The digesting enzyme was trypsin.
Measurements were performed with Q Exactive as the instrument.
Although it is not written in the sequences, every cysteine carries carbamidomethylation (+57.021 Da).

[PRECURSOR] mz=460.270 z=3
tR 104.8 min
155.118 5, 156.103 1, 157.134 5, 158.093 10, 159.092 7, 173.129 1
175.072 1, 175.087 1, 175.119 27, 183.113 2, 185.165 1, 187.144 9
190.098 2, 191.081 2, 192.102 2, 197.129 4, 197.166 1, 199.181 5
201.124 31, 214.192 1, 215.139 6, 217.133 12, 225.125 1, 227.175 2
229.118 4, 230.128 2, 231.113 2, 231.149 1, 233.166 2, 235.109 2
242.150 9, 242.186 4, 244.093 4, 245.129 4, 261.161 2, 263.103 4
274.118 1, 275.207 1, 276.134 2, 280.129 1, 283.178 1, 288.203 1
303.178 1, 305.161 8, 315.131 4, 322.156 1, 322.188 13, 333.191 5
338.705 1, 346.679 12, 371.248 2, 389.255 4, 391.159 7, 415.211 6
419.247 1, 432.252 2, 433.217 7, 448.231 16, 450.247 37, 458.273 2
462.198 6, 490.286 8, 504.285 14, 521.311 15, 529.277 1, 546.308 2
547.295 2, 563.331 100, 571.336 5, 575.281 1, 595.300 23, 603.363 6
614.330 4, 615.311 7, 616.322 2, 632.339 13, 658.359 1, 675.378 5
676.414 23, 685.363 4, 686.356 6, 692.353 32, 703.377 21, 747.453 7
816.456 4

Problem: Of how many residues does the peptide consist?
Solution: The peptide has 11 residues.

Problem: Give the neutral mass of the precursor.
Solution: The m/z less the proton mass (1.00728), all multiplied by 3, is 1377.788 Da.

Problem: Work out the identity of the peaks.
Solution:
175.119	y1
322.188	y2
450.247	y3
563.331	y4
676.414	y5
747.453	y6
242.186	b2
389.255	b3
504.285	b4
632.339	b5
703.377	b6
816.456	b7
158.093	y1-NH3
305.161	y2-NH3
433.217	y3-NH3
546.308	y4-NH3
371.248	b3-H2O
614.330	b5-H2O
615.311	b5-NH3
685.363	b6-H2O
686.356	b6-NH3
214.192	a2
675.378	a6
199.181	int(II-CO)
227.175	int(II)
233.166	int(LF-CO)
235.109	int(FD-CO)
242.150	int(IQ)
244.093	int(DQ)
261.161	int(LF)
263.103	int(FD)
276.134	int(QF)
315.131	int(DQA)
391.159	int(FDQ)
462.198	int(FDQA)

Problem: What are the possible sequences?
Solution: KLFDQAIIQFR
Confidence: 0.99

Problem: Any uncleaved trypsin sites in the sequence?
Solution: Yes: after K1 (1 in all).

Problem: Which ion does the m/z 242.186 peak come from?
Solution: The ion b2 accounts for m/z 242.186: the first 2 residues (KL), charge 1+.

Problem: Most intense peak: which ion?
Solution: Ion: y4. m/z: 563.331. Corresponds to the last 4 residues (IQFR), charge 1+.